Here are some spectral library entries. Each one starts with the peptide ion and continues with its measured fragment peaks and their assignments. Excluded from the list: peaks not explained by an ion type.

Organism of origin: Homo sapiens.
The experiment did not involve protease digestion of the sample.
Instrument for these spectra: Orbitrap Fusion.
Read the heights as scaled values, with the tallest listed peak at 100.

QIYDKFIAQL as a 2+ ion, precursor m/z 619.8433
1238.676 100 parent
997.534 11 y8
891.463 9 b7-NH3
1107.583 8 b9
242.150 7 b2
214.155 6 a2
1090.565 5 b9-NH3
86.095 5 Imm-L/I
778.380 5 b6-NH3
962.503 5 b8-NH3
979.525 4 b8
136.075 4 Imm-Y
243.134 4 y2-NH3
120.080 3 Imm-F
260.161 3 y2
502.230 3 b4-H2O
101.071 3 a1
331.197 3 y3
224.139 2 b2-H2O
132.101 2 y1
890.476 2 b7-H2O
908.490 2 b7
961.510 2 b8-H2O
630.327 1 b5-H2O
481.751 1 b8-NH3^2
834.475 1 y7
490.267 1 b8^2
719.448 1 y6
407.194 1 int. YDK
How sure: 0.99

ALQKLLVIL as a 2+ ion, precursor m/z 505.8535
766.518 100 b7
86.096 77 Imm-L/I
879.603 72 b8
1010.697 36 parent
667.451 24 b6
245.186 20 y2
132.101 20 y1
826.577 12 y7
554.367 12 b5
157.133 12 a2
185.128 9 b2
851.605 7 a8
454.339 6 int. KLLV
101.071 5 Imm-Q
84.080 5 Imm-K-NH3
536.355 5 b5-H2O
313.187 5 b3
213.160 4 int. LV
441.283 4 b4
185.165 3 int. LV-CO
698.519 3 y6
227.175 3 y2-H2O
738.526 3 a7
748.509 3 b7-H2O
344.255 3 y3
257.161 2 int. QK
496.847 2 parent-H2O^2
413.793 2 y7^2
370.243 2 int. LQK
749.489 2 b7-NH3
383.763 2 b7^2
242.150 2 int. LQ
326.244 2 y3-H2O
84.044 2 Imm-Q-NH3
483.328 2 int. LQKL
How sure: 0.99